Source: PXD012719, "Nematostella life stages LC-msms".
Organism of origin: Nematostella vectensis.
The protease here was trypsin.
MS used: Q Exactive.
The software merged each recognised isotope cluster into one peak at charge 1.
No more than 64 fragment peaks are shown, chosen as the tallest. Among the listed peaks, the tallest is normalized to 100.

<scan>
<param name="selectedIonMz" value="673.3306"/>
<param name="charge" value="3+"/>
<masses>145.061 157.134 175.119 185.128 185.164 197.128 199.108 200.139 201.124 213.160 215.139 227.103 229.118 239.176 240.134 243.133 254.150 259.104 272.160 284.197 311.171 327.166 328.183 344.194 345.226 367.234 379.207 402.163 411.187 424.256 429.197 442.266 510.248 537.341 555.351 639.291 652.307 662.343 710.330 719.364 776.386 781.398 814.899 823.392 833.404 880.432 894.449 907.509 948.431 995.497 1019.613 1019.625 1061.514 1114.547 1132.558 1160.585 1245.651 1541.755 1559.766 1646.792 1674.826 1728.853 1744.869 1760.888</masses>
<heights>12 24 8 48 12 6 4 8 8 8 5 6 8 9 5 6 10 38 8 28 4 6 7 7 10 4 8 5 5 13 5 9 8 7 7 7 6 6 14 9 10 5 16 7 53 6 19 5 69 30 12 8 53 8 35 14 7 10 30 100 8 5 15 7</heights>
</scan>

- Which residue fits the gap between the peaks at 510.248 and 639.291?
  Gap of 129.043 observed, consistent with residue mass 129.043 for glutamate (E).

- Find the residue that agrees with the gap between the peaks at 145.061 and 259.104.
  For a gap of 114.043, the match is asparagine (N), with residue mass 114.043.

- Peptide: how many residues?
  The peptide is 19 residues long.

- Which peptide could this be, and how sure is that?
  SGNISGQELHTALAEMGFR, probability 99%

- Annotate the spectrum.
  1646.792 is y15, 259.104 is b3, 1132.558 is y10, 1559.766 is y14, 995.497 is y9, 894.449 is y8, 814.899 is y15-H2O²⁺, 710.330 is y6, 145.061 is b2, 1541.755 is y14-H2O, 175.119 is y1, 379.207 is y3, 510.248 is y4, 1114.547 is y10-H2O, 1245.651 is y11, 639.291 is y5, 402.163 is int. SGQE

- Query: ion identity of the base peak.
  The ion y15 gives the peak at m/z 1646.792; it corresponds to the last 15 residues (SGQELHTALAEMGFR), charge 1+.

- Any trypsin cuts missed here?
  No missed cleavages.

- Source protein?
  EF-hand domain-containing protein (NEMVEDRAFT_v1g48919, A7TD75), residues 81 to 99.